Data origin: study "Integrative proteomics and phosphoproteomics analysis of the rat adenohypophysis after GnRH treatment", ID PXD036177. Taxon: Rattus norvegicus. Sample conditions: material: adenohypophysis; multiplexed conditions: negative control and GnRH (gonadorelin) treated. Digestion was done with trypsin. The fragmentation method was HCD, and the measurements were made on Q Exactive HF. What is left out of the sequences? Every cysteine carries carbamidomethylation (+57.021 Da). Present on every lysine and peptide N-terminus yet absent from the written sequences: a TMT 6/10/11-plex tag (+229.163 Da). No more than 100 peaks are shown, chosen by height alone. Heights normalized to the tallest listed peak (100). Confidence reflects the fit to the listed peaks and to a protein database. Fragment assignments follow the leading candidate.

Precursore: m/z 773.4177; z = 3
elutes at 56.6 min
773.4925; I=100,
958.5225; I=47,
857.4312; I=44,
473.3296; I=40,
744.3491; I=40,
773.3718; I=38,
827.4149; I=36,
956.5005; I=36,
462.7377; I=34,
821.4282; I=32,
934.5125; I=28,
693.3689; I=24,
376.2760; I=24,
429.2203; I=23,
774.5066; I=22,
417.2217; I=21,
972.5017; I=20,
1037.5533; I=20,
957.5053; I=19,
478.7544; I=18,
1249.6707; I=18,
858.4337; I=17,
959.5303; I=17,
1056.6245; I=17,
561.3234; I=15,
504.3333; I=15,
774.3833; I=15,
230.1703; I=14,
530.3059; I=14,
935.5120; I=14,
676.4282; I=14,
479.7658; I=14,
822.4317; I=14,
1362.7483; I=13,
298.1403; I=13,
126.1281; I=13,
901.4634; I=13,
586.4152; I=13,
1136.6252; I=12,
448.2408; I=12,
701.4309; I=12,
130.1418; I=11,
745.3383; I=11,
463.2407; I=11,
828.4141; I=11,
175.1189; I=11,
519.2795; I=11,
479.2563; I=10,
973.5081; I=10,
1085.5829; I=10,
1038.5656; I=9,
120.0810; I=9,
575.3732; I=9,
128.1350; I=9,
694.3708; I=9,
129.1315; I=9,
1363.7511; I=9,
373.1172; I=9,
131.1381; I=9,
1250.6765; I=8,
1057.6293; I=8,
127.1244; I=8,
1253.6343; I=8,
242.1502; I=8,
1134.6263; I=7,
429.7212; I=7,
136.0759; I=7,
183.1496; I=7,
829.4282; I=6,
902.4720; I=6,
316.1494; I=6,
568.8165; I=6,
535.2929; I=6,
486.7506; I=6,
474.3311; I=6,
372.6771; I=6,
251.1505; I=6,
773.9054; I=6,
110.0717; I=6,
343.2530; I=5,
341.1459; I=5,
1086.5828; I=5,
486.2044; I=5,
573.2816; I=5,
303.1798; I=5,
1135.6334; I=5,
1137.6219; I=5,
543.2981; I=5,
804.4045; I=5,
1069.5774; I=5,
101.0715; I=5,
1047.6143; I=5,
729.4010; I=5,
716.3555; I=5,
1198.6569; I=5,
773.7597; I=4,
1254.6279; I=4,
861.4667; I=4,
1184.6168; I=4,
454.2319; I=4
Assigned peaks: y1 (175.12), y2 (303.18), y3 (417.22), y4 (530.31), y5 (693.37), y6 (821.43), y7 (934.51), y9 (1134.63), y10 (1249.67), y11 (1362.75), b3 (573.28), b5 (744.35), b6 (857.43), b7 (956.50), b8 (1069.58), b9 (1184.62), y6-NH3 (804.40), b10-H2O (1253.63), a5 (716.36), int IDS-H2O (298.14), int IDS (316.15), immonium Q (101.07), immonium Y (136.08), tag ion (230.17), reporter ion (126.13), reporter ion (127.12), reporter ion (128.14), reporter ion (129.13), reporter ion (130.14), reporter ion (131.14), y5 isotope (694.37), y6 isotope (822.43), b6 isotope (858.43), y7 isotope (935.51), b7 isotope (957.51), y9 isotope (1135.63), y10 isotope (1250.68), b10-H2O isotope (1254.63), y11 isotope (1363.75)
Peptide candidates:
1. NNDGNLVIDSLLQYINQR (99%)
Modified residues: only the fixed ones
Elemental formula: C97[13C]4H165N28[15N]O33
Backbone bonds with an ion: 13 of 17
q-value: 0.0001
Protein match: Mesoderm-specific transcript homolog protein (Mest, Q6P5P5)
Protein positions: 241-258
Taxon: Rattus norvegicus
Stretches of unproven order: N1-D3, G4-N5, S10-L11